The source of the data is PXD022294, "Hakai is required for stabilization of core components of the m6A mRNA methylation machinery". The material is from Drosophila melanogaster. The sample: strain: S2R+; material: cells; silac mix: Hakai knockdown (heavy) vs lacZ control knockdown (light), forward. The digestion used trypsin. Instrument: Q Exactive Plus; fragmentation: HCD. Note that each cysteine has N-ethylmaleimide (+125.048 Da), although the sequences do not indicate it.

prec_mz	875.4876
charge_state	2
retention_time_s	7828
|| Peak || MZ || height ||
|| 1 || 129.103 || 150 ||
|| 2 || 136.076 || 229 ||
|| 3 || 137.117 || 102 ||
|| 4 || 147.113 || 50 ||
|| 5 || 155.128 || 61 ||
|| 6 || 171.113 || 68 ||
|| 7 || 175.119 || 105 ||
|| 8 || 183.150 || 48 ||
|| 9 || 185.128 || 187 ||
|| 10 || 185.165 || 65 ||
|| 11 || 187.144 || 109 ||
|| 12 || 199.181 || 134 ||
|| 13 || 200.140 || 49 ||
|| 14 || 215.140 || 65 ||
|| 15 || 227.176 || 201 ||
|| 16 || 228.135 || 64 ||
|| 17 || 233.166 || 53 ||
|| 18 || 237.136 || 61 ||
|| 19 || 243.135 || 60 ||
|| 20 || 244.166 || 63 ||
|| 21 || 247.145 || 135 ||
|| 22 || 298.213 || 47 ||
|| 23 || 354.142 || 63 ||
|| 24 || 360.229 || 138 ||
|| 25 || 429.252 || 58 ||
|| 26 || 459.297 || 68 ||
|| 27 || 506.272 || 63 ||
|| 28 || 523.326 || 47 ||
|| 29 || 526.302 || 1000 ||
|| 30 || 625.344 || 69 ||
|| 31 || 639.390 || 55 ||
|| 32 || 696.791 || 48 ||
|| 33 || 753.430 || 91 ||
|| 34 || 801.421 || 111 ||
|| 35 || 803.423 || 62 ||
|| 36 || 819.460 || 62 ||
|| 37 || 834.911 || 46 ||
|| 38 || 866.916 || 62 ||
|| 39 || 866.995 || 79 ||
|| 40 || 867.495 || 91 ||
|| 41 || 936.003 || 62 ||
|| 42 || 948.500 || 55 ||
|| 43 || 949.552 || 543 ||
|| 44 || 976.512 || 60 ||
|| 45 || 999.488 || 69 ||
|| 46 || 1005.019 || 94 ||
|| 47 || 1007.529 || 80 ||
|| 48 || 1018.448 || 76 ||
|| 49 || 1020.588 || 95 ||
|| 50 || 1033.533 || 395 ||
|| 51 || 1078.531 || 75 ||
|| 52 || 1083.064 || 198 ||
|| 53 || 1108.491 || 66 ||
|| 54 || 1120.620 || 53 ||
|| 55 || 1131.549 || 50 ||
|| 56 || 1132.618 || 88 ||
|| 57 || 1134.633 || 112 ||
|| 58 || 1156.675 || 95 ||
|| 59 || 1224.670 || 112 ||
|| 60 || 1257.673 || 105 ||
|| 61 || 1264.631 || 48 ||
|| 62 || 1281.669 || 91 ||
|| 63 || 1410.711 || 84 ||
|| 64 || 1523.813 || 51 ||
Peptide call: ILLEM(+15.99)NAPVNIPPFR(+10.01) [99%]
Modified residues: oxidation on M5 and a heavy SILAC label on R15
Elemental formula: C74[13C]6H130N16[15N]4O21S
Mass error: +4.8 ppm
Matched intensity: 45%
Backbone bonds with an ion: 11 of 14
Organism: Drosophila melanogaster
Peak labels: 526.30: y4, 949.55: y8, 227.18: b2, 185.13: y1, 199.18: a2, 1224.67: b11, 1134.63: y10, 801.42: b7, 1020.59: y9, 1281.67: y11, 753.43: y6, 1410.71: y12, 215.14: LE-CO internal, 228.14: NI internal, 243.14: LE internal, 429.25: y3, 639.39: y5, 200.14: NI-CO internal, 1264.63: y11-NH3